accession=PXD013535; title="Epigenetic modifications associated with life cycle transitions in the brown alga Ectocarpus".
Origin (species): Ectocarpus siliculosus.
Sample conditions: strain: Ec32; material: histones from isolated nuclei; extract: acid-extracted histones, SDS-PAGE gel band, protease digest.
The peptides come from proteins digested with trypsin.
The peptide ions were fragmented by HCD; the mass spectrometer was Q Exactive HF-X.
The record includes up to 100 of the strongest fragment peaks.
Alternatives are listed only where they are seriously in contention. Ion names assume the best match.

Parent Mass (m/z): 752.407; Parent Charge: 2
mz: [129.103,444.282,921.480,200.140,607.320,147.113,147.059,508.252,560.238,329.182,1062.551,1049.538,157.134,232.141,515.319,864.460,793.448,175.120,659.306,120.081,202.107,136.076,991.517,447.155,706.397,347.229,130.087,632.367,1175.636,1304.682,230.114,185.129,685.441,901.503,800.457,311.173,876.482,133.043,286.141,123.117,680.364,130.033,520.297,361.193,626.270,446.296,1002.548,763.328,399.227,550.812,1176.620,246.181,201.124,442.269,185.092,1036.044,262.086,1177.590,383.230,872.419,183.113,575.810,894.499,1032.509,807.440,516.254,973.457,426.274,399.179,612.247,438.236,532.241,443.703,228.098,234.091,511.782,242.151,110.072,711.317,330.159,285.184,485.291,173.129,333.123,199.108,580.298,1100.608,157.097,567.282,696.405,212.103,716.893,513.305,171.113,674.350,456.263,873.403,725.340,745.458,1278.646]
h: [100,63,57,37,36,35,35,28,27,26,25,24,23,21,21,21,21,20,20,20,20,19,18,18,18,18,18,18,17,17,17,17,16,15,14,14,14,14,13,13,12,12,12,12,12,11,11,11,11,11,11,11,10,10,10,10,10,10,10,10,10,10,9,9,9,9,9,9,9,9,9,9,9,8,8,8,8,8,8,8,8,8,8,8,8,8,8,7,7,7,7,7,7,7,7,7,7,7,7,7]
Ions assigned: 147.113 = y1 +K; 347.229 = y3 +SI; 446.296 = y4 +V; 632.367 = y6 +GE; 745.458 = y7 +I; 876.482 = y8 +M; 991.517 = y9 +D; 1062.551 = y10 +A; 1175.636 = y11 +L; 1304.682 = y12 +E; 716.893 = y13++ +K; 200.140 = b2 +AK; 329.182 = b3 +E; 442.269 = b4 +L; 513.305 = b5 +A; 129.103 = y1-H2O; 130.087 = y1-NH3; 183.113 = b2-NH3; 311.173 = b3-H2O; 286.141 = internal GEV; 399.227 = internal IGEV
Candidate: AKELADMIGEVSIK
Confidence: 0.99
PTMs: none
Formula: C65H114N16O22S
Monoisotopic mass: 1502.8014 Da
Matched intensity: 29%
Source protein: Hyaluronan/mRNA-binding protein domain-containing protein (Esi_0378_0023, D7FZM3)
Protein positions: 298-311
Order not shown by the fragments: G9-E10, S12-I13